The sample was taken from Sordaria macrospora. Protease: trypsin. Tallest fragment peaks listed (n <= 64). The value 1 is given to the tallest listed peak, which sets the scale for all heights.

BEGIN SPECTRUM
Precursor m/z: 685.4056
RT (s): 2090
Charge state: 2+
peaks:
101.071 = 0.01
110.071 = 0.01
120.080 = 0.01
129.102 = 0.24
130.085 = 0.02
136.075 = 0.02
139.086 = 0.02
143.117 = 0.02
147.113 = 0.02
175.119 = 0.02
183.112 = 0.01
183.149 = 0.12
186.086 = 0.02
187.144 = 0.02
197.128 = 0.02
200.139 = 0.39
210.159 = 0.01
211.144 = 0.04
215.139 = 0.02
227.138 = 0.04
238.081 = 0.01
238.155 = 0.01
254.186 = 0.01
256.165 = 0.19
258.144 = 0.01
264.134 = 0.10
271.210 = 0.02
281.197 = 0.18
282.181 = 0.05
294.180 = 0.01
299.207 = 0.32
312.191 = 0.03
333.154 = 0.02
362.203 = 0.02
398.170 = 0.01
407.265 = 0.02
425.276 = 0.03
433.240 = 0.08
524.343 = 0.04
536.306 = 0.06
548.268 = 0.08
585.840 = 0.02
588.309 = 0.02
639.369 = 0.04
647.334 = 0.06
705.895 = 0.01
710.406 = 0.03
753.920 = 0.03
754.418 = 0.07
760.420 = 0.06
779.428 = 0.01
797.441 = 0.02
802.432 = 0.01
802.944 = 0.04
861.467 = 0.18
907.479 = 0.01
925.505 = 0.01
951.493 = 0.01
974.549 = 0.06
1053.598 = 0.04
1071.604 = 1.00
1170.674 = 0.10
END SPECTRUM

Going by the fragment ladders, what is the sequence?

Neutral mass 1368.797 Da (precursor m/z 685.4056, 2+).

y ions: C-terminus first, starting mass water plus a proton (19.018):
y1 147.113: +128.095 = K
y3 362.203: +215.090 = a gap that fits N + T, or Q + S (order open)
y4 433.240: +71.037 = A
y5 548.268: +115.028 = D
y6 647.334: +99.066 = V
y7 760.420: +113.086 = L/I
y8 861.467: +101.047 = T
y9 974.549: +113.082 = L/I
y10 1071.604: +97.055 = P
y11 1170.674: +99.070 = V
From the final y ion to the full peptide (MH+): 199.13 = a gap that fits A + K (order open)

The b-ion series, read from the N-terminus, with a start of 1.007 (one proton):
b2 200.139: +199.132 = a gap that fits A + K (order open)
b3 299.207: +99.068 = V

Partial sequence: [199.132]VPLTLVDA[215.090]K. Mass does not tell L from I, so L stands for either.

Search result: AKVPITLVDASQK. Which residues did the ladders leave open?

199.132 = AK (calculated 199.132)
215.090 = SQ (calculated 215.091)
The whole peptide comes to 1368.798 Da, against 1368.797 measured.

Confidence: 0.99
Peak annotations:
  101.071 imm(Q)
  129.102 y1-H2O
  130.085 y1-NH3
  147.113 y1
  183.112 b2-NH3
  183.149 int. PI-CO
  187.144 int. IT-CO
  197.128 int. VP
  200.139 b2
  211.144 int. PI
  215.139 int. IT
  258.144 y2-NH3
  271.210 a3
  281.197 b3-H2O
  282.181 b3-NH3
  294.180 int. PIT-H2O
  299.207 b3
  312.191 int. PIT
  362.203 y3
  425.276 int. PITL
  433.240 y4
  524.343 int. PITLV
  536.306 y10++
  548.268 y5
  585.840 y11++
  639.369 int. PITLVD
  647.334 y6
  760.420 y7
  861.467 y8
  974.549 y9
  1053.598 y10-H2O
  1071.604 y10
  1170.674 y11